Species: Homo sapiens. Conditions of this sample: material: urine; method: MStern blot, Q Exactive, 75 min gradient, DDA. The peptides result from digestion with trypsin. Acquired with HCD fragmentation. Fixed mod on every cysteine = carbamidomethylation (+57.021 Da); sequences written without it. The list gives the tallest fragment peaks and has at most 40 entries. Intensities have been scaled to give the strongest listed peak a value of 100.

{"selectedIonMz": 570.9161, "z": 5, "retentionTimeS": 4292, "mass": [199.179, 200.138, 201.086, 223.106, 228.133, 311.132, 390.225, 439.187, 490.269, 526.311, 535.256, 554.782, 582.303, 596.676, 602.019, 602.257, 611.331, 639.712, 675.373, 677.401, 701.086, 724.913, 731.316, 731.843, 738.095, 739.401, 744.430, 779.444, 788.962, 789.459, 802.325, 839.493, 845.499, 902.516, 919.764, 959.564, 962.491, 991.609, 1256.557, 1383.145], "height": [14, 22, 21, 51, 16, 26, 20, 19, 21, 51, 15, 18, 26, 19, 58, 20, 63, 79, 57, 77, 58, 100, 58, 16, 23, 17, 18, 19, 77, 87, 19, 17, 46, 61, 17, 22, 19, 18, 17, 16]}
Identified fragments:
724.913,y12 2+
789.459,y13 2+ iso1
639.712,y16 3+
677.401,y17 3+
788.962,y13 2+
611.331,y10 2+
902.516,y15 2+
602.019,y15 3+
701.086,y18 3+
675.373,y11 2+
526.311,y13 3+
845.499,y14 2+
311.132,b3-NH3
200.138,internal LN-CO
490.269,y8 2+
201.086,internal EA
602.257,b5-H2O
390.225,y6 2+
802.325,b7-H2O
779.444,y6
439.187,b4-H2O
962.491,y8-NH3
554.782,y9 2+
228.133,internal LN
ID: QAQEYEALLNIKVKLEAEIATYRR at M+1 - 90%
Mods: none
Formula: C127H209N35O39
Theoretical neutral mass: 2848.5447 Da
Protein: Keratin, type I cytoskeletal 18 (KRT18, P05783)
Measured neutral mass: 2849.544 Da (M+1 peak)